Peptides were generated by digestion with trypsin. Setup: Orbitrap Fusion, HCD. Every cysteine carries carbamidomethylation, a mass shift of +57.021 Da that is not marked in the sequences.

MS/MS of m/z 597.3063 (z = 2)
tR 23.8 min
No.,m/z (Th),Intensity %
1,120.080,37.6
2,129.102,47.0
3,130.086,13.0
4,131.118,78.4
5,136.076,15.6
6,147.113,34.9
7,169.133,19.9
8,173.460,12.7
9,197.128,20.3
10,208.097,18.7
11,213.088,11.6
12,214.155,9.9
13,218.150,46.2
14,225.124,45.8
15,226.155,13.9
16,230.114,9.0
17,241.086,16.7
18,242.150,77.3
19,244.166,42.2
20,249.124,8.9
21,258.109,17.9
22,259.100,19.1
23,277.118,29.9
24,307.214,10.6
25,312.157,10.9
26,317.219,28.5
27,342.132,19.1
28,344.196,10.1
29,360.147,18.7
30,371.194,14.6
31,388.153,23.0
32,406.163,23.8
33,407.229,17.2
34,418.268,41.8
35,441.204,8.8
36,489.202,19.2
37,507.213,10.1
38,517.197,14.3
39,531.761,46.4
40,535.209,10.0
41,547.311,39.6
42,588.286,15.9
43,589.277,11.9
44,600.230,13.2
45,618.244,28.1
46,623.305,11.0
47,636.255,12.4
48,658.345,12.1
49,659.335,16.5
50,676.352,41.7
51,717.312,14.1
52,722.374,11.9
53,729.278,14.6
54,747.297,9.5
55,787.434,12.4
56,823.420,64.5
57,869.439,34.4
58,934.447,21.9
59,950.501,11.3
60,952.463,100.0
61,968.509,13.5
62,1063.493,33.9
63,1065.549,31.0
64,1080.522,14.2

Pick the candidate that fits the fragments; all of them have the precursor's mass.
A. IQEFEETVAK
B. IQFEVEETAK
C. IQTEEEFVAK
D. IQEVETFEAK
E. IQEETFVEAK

Answer A: IQEFEETVAK. Match counts for b and y ions: 11 for A, 6 for B, 7 for C, 7 for D and 7 for E.

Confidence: 0.99
Explained peaks:
mz,ion
120.080,immonium F
129.102,y1-H2O
130.086,y1-NH3
147.113,y1
214.155,a2
218.150,y2
225.124,b2-NH3
230.114,int. QE-CO
242.150,b2
249.124,int. EF-CO
258.109,int. QE
277.118,int. EF
317.219,y3
371.194,b3
388.153,int. EFE-H2O
406.163,int. EFE
418.268,y4
531.761,y9-H2O++
547.311,y5
658.345,y6-H2O
676.352,y6
823.420,y7
934.447,y8-H2O
952.463,y8
1063.493,y9-NH3
1080.522,y9
Probable co-eluting peptide: KPVFVTDYPK, 2+, precursor 597.33. Ions: b2 226.155, y2 244.166, y3 407.229, y5 623.305, y6 722.374, b7 787.434, y7 869.439, b8 950.501, y8 968.509